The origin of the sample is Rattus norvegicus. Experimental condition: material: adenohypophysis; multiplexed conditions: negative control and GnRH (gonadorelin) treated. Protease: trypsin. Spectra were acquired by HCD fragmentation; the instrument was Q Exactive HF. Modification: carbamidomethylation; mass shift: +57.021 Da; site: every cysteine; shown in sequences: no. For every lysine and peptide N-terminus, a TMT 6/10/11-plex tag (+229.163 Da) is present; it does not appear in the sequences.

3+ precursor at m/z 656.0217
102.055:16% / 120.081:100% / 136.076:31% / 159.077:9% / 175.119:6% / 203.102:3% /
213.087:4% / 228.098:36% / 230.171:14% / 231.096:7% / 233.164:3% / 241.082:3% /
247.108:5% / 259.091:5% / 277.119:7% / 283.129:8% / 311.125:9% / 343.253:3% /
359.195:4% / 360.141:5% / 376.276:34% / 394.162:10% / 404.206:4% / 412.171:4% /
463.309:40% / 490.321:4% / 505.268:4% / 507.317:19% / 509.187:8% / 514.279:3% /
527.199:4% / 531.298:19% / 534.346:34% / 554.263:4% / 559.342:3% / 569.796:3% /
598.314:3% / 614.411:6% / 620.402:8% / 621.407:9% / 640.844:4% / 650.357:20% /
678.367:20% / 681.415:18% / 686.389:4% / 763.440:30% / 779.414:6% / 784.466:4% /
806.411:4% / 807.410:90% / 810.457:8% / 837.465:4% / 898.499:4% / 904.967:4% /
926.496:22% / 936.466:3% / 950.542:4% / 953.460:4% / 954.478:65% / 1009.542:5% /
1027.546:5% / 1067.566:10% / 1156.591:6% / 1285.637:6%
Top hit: LFCLYTEEFASK
Confidence in the match: near certain
Elemental formula: C86[13C]8H142N16[15N]2O25S
Intensity explained: 53%
Bond coverage: 11 of 11
Protein: Putative pre-mRNA-splicing factor ATP-dependent RNA helicase DHX32 (Dhx32, A6HX39)
Organism: Rattus norvegicus
Measured neutral mass: 1965.043 Da
Interpreted peaks: y1 376.276, y2 463.309, y3 534.346, y4 681.415, y5 810.457, b1 343.253, b2 490.321, b3 650.357, b4 763.440, b5 926.496, b6 1027.546, b7 1156.591, b8 1285.637, b6-H2O 1009.542, internal AS 159.077, internal TE-CO 203.102, internal TE-H2O 213.087, internal TE 231.096, internal EE-H2O 241.082, internal EE 259.091, internal EF 277.119, internal TEE 360.141, internal YTE 394.162, Imm-E 102.055, Imm-F 120.081, Imm-Y 136.076, intact tag 230.171